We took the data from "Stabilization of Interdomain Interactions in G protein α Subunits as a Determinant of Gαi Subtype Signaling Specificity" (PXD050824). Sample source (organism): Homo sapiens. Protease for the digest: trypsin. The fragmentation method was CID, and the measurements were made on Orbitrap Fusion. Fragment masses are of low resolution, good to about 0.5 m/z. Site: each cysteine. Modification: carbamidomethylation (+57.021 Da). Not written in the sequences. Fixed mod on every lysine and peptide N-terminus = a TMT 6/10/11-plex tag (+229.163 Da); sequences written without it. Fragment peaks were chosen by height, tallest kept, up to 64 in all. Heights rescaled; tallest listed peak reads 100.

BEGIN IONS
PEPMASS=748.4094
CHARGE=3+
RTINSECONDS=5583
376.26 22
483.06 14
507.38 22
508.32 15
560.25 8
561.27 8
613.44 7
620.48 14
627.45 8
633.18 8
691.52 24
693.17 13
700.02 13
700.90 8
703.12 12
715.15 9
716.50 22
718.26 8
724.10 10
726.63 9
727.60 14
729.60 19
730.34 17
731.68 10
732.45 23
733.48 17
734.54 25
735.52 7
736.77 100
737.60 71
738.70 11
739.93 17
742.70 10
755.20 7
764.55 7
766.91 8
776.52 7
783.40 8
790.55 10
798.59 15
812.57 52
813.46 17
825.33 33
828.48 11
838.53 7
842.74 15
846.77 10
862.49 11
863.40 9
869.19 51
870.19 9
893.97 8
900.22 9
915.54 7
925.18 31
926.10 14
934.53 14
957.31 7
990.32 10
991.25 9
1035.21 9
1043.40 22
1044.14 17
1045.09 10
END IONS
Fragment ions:
y1+ 376.26
y2+ 507.38
y3+ 620.48
y4+ 734.54
y5+ 862.49
b4++ 483.06
b6++ 627.45
b7++ 691.52
b9++ 812.57
b10++ 869.19
b11++ 934.53
y4-H2O+ 716.50
precursor-H2O+++ 742.70
y4+ isotope 735.52
Peptide candidates: {"KTFEECQQNLMK": 0.99}
PTMs: only the fixed ones
Elemental formula: C89[13C]12H166N21[15N]3O28S2
Mass error: +0.2 ppm
Bonds covered: 7 of 11
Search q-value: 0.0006
Protein match: E3 SUMO-protein ligase RanBP2 (RANBP2, P49792)
Precursor neutral mass: 2242.206 Da
Order taken from the database: K1-E4, E5-C6